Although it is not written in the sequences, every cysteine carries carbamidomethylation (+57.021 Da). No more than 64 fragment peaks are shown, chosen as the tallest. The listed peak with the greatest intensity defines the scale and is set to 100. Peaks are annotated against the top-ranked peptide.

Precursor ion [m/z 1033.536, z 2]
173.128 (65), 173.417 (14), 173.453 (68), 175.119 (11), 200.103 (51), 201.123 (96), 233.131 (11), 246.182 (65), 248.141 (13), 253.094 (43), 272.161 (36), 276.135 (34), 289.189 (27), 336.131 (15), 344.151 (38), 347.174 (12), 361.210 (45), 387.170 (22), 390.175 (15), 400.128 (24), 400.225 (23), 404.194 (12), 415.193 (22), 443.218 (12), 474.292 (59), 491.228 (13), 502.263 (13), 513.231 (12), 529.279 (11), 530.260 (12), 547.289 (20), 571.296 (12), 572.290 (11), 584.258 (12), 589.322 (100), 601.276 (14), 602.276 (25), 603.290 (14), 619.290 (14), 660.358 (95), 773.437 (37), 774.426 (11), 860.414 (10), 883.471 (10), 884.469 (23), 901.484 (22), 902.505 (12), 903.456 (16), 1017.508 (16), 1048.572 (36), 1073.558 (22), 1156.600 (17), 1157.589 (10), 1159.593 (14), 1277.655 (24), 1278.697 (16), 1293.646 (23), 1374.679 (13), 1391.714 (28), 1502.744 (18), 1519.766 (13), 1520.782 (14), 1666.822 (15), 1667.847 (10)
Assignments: 173.128 = a2, 200.103 = internal-AQ, 201.123 = b2, 246.182 = y2, 248.141 = internal-QF-CO, 272.161 = b3, 276.135 = internal-QF, 347.174 = internal-AQF, 361.210 = y3, 390.175 = internal-FQN, 400.225 = b4, 404.194 = internal-QFQ, 474.292 = y4, 491.228 = internal-FQNT, 529.279 = b5-H2O, 530.260 = b5-NH3, 547.289 = b5, 572.290 = y5-NH3, 589.322 = y5, 660.358 = y6, 773.437 = y7, 883.471 = y8-H2O, 884.469 = y8-NH3, 901.484 = y8, 1048.572 = y9, 1159.593 = y10-NH3, 1277.655 = y11, 1293.646 = b11, 1374.679 = y12-NH3, 1391.714 = y12, 1502.744 = y13-NH3, 1519.766 = y13, 1520.782 = y13+i, 1666.822 = y14
Shortlist: {"SLAQFQNTQFQIAN[Deamidated]LDVK": "very high, 99%"}
Mods: deamidation on N14
Share of listed intensity explained: 66%
Protein: Acyl-CoA dehydrogenase, C-terminal domain protein (bcd2, D5RDU9)
Protein positions: 276-293
Residues the ladder does not order: S1-L2, T8-Q9, V17-K18

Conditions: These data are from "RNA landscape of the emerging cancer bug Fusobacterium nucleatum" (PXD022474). Derived from Fusobacterium nucleatum subsp. nucleatum ATCC 23726. Conditions of this sample: strain: ATCC 23726. Cleaved with trypsin. Spectra from Orbitrap Fusion, fragmentation method HCD.